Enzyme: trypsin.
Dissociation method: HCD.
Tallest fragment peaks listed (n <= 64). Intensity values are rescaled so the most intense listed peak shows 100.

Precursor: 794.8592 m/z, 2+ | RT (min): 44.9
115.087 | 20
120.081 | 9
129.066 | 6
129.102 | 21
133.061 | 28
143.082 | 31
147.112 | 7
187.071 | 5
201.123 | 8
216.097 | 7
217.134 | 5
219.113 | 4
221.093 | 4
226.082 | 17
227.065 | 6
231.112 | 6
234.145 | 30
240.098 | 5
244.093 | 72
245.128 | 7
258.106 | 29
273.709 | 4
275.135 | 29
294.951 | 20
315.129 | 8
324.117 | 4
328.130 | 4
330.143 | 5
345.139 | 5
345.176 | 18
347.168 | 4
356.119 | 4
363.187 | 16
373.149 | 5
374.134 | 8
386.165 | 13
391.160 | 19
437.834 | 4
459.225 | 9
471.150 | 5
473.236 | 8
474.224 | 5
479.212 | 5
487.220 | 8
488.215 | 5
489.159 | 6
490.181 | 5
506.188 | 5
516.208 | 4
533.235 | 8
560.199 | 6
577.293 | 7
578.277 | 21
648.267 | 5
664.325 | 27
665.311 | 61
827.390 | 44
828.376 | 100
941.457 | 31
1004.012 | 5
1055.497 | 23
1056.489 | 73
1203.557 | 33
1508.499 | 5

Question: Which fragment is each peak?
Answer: y1 +K (147.11); y2 +S (234.15); y3 +Q(deam) (363.19); y5 +SQ (578.28); y6 +S (665.31); y7 +Y (828.38); y8 +I (941.46); y9 +D (1056.49); y10 +F (1203.56); b2 +AA (143.08); b3 +D (258.11); b4 +Q (386.17); b5 +F (533.24); b6 +D (648.27); y1-H2O (129.10); y3-H2O (345.18); y4-H2O (473.24); y4-NH3 (474.22); b3-H2O (240.10); b5-NH3 (516.21); a2 (115.09); internal-AD (187.07); internal-SQ (216.10); internal-DQ (244.09); internal-ADQ (315.13); internal-SQQ(deam) (345.14); internal-DQF (391.16); internal-DIYS (479.21); internal-DQFD (506.19); Imm-F (120.08)

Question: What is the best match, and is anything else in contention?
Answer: AADQFDIYSSQQ(deam)SK
ID confidence: firm
Close rivals: none